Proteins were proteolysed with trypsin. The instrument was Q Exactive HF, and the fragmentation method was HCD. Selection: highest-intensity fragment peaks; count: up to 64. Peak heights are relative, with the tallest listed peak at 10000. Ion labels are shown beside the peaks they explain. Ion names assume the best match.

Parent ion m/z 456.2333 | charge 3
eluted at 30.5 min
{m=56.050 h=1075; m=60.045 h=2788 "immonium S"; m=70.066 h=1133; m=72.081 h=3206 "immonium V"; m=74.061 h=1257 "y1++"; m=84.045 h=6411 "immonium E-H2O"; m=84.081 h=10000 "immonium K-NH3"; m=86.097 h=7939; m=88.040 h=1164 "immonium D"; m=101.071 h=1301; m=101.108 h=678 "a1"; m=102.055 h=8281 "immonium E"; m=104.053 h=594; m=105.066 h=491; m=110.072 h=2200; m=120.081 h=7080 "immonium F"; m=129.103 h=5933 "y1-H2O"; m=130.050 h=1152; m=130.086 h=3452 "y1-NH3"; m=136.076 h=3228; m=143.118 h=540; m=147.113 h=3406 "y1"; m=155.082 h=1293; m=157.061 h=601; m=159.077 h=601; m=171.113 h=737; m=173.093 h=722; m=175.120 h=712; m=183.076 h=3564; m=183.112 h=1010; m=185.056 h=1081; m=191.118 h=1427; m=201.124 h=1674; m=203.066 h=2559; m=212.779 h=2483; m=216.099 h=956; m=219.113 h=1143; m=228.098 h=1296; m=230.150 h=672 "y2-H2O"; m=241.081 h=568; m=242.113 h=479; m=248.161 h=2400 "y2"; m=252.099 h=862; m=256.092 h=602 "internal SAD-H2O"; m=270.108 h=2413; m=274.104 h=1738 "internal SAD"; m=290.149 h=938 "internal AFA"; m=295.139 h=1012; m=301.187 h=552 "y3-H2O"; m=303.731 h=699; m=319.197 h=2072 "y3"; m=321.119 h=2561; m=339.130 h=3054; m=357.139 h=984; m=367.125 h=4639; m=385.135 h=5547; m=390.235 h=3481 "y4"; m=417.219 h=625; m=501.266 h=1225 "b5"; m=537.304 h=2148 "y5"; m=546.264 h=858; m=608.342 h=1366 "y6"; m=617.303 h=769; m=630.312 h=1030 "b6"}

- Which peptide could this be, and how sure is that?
  KVSADEEAFAATK
Confidence: secure, 99%

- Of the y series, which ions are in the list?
  y1, y2, y3, y4, y5 and y6.

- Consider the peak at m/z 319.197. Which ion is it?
  The peak at m/z 319.197 is the ion y3, which here means the last 3 residues (ATK), charge 1+.

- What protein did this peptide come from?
  Fatty acid repression mutant protein (Predicted oxidoreductase) (FMR2) (FTRO_0070280, A0A3F3H4A5), residues 71 to 83.

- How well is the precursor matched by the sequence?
  Referenced to the computed m/z of 456.2331, the error is +0.3 ppm.